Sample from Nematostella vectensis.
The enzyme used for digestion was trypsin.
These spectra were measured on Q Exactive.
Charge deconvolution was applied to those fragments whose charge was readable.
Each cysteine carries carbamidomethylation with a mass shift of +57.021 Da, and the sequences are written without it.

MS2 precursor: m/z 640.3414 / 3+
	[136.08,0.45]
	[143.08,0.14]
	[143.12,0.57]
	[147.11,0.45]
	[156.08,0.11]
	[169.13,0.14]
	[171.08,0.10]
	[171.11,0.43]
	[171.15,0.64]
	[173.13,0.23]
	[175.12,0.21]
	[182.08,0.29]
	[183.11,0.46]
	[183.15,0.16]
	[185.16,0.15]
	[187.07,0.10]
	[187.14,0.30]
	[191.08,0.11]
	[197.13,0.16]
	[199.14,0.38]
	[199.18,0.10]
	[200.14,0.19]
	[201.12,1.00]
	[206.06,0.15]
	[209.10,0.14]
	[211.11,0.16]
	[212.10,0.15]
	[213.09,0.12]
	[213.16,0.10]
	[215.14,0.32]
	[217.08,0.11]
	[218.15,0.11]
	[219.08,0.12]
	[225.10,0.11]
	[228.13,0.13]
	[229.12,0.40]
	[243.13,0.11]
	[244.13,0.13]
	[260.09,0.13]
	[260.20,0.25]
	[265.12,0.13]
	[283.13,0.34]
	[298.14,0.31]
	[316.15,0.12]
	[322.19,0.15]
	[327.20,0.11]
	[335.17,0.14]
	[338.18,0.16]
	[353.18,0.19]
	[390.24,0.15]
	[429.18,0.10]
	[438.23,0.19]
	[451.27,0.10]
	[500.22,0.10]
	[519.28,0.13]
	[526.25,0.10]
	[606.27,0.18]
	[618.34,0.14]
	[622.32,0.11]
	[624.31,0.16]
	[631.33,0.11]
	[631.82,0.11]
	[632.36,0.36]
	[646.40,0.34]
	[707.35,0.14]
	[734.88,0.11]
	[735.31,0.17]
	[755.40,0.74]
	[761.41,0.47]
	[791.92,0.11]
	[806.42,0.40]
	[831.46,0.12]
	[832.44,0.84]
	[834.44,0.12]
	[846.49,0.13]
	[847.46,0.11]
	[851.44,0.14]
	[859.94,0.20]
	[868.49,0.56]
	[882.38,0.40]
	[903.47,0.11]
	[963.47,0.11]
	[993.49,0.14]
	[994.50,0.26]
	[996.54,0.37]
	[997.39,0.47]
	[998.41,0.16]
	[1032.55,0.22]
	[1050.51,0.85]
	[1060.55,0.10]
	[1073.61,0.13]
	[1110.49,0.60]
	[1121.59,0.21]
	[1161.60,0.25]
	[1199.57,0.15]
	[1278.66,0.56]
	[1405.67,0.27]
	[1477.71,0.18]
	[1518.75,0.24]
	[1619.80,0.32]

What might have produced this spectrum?
ISHLIGHEGEGSLLSELK
Chance of being right: 90%

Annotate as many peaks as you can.
ion	m/z
y1	147.11
a2	173.13
b2-H2O	183.11
b2	201.12
y2	260.20
b3	338.18
b4	451.27
y14²⁺	734.88
y8	846.49
y16-NH3²⁺	851.44
y17²⁺	903.47
y10	1032.55
y11	1161.60
b12-H2O	1199.57